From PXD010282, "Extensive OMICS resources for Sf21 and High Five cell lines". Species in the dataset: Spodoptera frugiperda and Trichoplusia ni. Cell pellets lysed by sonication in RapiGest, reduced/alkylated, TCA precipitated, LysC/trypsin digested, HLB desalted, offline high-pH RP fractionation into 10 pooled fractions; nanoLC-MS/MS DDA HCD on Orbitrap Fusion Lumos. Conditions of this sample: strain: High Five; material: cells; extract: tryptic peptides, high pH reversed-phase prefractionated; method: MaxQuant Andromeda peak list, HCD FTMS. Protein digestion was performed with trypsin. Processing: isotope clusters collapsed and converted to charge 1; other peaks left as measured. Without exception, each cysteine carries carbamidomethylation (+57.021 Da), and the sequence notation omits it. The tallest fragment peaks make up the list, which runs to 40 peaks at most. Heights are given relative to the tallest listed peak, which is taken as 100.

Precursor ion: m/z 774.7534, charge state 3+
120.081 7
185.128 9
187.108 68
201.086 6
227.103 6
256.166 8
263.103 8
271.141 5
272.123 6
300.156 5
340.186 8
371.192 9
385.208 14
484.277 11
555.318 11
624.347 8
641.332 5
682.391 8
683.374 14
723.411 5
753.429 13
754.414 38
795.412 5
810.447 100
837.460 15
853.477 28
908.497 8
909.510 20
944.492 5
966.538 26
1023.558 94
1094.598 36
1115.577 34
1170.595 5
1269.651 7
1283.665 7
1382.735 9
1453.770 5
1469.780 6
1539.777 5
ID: LAAEVAQAVFDLAGGVGARPELPA (confidence 99%)
PTMs: none | Molecular formula: C104H168N28O32 | Share of listed intensity explained: 87% | Bonds covered: 17 of 23 | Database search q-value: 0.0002 | Organism: Trichoplusia ni | Observed mass: 2321.238 Da
Assigned peaks:
ion	m/z
y2 +PA	187.108
y6	682.391
y7 +A	753.429
y8 +G	810.447
y9 +V	909.510
y10 +G	966.538
y11 +G	1023.558
y12 +A	1094.598
y15 +FDL	1469.780
b2 +LA	185.128
b3 +A	256.166
b4 +E	385.208
b5 +V	484.277
b6 +A	555.318
b7 +Q	683.374
b8 +A	754.414
b9 +V	853.477
b11 +FD	1115.577
int. AE	201.086
int. PE	227.103
int. FD	263.103
int. AQA	271.141
int. AAE	272.123
int. AEV	300.156
int. PEL	340.186
int. AAEV	371.192
F immonium	120.081